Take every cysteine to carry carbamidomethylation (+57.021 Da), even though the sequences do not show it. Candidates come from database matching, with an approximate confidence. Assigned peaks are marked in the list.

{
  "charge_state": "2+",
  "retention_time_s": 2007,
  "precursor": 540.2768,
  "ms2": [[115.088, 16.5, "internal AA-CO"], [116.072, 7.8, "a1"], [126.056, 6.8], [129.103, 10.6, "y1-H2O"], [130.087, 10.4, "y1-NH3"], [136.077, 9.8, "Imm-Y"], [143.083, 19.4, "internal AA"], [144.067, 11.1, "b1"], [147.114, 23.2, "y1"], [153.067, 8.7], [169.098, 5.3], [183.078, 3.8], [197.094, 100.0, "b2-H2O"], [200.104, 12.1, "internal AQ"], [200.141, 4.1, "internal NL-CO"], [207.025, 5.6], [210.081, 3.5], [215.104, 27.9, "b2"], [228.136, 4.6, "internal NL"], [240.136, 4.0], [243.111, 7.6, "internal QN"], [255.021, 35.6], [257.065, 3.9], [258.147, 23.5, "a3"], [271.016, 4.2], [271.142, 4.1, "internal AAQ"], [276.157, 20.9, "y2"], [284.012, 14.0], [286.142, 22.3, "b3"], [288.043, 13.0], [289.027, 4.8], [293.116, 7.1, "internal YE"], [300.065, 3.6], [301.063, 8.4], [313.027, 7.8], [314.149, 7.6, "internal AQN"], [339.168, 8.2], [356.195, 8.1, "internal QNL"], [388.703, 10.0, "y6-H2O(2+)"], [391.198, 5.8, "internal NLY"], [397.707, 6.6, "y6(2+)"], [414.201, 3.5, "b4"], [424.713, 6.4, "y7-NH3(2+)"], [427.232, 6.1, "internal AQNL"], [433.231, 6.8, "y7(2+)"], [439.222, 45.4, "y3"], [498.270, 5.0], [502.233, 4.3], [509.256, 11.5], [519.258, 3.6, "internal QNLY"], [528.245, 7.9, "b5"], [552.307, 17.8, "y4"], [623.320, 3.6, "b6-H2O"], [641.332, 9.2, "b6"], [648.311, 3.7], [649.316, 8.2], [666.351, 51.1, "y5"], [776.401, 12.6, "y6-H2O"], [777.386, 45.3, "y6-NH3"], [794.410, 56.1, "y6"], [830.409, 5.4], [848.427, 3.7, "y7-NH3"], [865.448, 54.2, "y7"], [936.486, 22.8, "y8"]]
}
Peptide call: [Acetyl]-TAAQNLYEK
ID confidence: 99%
Mods: acetylation on the N-terminus
Elemental formula: C47H74N12O17
Calculated mass: 1078.5295 Da
Precursor mass error: +8.8 ppm
Share of listed intensity explained: 80%
Cleavages seen: 8 of 8
Protein: Apolipoprotein C-II (APOC2, P02655)
Position in protein: 53-61
Taxon: Homo sapiens
Order not fixed by the main ion series: none

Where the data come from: The sample was obtained from Homo sapiens. The protease here was trypsin. MS/MS fragmentation: HCD.